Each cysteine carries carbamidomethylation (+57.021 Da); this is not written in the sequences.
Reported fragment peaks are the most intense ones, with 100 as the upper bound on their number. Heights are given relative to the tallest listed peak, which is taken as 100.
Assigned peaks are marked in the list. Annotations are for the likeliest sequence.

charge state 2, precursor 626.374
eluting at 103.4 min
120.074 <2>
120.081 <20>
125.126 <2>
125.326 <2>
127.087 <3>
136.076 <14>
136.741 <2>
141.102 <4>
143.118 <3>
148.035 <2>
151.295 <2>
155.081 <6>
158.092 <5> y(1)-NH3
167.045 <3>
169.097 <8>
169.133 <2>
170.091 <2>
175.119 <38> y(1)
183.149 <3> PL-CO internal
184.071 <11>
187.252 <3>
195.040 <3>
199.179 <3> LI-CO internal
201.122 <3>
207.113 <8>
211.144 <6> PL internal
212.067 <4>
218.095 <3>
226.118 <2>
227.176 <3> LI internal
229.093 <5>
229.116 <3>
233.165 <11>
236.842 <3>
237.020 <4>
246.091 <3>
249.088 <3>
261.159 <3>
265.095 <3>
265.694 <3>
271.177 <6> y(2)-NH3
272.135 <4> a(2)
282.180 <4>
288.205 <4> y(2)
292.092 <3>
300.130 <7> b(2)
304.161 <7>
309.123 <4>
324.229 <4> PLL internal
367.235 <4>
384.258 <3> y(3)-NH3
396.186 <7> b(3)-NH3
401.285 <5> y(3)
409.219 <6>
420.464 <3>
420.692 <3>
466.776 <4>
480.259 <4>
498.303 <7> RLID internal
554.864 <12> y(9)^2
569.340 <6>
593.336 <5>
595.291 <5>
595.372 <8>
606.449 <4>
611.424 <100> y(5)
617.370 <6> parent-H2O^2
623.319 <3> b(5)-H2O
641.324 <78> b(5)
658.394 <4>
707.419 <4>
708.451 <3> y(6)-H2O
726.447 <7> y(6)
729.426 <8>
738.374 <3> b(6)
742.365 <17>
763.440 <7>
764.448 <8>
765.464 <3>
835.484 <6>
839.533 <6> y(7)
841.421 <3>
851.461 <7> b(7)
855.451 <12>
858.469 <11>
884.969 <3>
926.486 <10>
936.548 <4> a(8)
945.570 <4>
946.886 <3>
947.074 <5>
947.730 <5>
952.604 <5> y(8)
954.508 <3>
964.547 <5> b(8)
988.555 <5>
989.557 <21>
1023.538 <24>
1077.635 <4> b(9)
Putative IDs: {"[Formyl]-DRLIDPLLLR": "highly likely, 85%"}
Monoisotopic mass: 1250.7347 Da | Bonds covered: 9 of 9 | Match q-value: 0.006 | Species: Homo sapiens | Residues whose order the peaks leave open: none

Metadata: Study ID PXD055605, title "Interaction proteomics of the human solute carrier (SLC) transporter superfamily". Organism(s): Homo sapiens. Sample conditions: strain: HEK 293 Jump In T-REx; material: cells; genotype: overexpression of strep-HA-tagged SLC15A3; treatment: doxycycline induction; dose: 1 µg/mL doxycycline; time: 24 h induction; medium: high-glucose DMEM with 10% FBS; extract: StrepTactin affinity purification. Digestion enzyme: trypsin. The instrument in this experiment was Q Exactive; ions were fragmented by HCD.